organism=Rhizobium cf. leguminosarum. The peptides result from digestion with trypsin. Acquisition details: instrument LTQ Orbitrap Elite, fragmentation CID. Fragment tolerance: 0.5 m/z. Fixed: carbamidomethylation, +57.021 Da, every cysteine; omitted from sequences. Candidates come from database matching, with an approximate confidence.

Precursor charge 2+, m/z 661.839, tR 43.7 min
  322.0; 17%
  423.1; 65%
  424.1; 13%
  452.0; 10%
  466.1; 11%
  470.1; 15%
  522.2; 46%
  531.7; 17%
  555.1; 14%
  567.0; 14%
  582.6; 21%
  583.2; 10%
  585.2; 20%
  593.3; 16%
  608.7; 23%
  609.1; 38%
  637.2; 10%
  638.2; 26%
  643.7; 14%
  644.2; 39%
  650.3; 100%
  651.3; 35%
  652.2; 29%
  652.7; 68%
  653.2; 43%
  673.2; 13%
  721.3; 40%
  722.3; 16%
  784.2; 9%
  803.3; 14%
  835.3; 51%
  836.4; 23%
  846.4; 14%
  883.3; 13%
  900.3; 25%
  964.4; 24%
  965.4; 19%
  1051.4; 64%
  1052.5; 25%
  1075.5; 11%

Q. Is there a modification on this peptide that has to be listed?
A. Modifications to report: none.

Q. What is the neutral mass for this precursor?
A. 1321.663 Da, calculated as (m/z − 1.00728) × 2.

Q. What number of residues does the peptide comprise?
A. Peptide length = 13 residues.

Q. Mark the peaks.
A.
322.0 → y(2)+ +FR
423.1 → y(3)+ +T
522.2 → y(4)+ +V
593.3 → y(5)+ +A
650.3 → y(6)+ +G
721.3 → y(7)+ +A
835.3 → y(8)+ +N
964.4 → y(9)+ +E
1051.4 → y(10)+ +S
582.6 → y(11)++ +L
673.2 → b(7)+
900.3 → b(10)+ +GAV
470.1 → b(5)-H2O+
585.2 → b(6)-NH3+
784.2 → b(9)-NH3+
883.3 → b(10)-NH3+
652.7 → p-H2O++
424.1 → y(3)+ 13C
651.3 → y(6)+ 13C
722.3 → y(7)+ 13C
836.4 → y(8)+ 13C
965.4 → y(9)+ 13C
1052.5 → y(10)+ 13C

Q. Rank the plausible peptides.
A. {"TGLSENAGAVTFR": "99%"}

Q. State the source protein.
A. Right-handed parallel beta-helix repeat-containing protein (EHI47_30490, A0A444HN55, Rhizobium leguminosarum), residues 126 to 138 (other genes whose proteins hold it: 17).